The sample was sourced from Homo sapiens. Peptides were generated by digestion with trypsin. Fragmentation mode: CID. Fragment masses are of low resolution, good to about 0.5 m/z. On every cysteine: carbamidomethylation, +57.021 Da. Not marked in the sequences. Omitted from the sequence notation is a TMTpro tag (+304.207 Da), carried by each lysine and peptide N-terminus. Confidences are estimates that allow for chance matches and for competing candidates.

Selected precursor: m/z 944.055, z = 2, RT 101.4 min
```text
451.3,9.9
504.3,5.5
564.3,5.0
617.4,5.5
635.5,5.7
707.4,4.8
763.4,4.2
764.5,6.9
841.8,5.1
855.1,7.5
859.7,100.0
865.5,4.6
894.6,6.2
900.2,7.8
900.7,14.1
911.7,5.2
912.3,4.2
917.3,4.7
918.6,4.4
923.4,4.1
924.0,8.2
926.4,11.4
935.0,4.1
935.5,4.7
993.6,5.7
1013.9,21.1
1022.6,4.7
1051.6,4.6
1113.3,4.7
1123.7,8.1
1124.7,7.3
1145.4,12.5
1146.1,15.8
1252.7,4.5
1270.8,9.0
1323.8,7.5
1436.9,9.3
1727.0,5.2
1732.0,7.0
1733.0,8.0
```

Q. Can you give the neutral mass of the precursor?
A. Computed: 1886.095 Da. Method: (m/z − 1.00728) × 2.

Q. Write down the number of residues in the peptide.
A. Residues: 11.

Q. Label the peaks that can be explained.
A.
y1 +K: 451.3
y2 +L: 564.3
y3 +A: 635.5
y4 +Q: 763.4
y5 +M: 894.6
y6 +Q: 1022.6
y7 +T: 1123.7
y8 +F: 1270.8
b2 +AQ: 504.3
b3 +I: 617.4
b4 +F: 764.5
b5 +T: 865.5
b6 +Q: 993.6
b7 +M: 1124.7
b8 +Q: 1252.7
b9 +A: 1323.8
b10 +L: 1436.9
p-H2O²⁺: 935.0

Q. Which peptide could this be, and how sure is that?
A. AQIFTQMQALK (confidence 99%)

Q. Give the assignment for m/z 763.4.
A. It is y4 at m/z 763.4: the last 4 residues (QALK), charge 1+.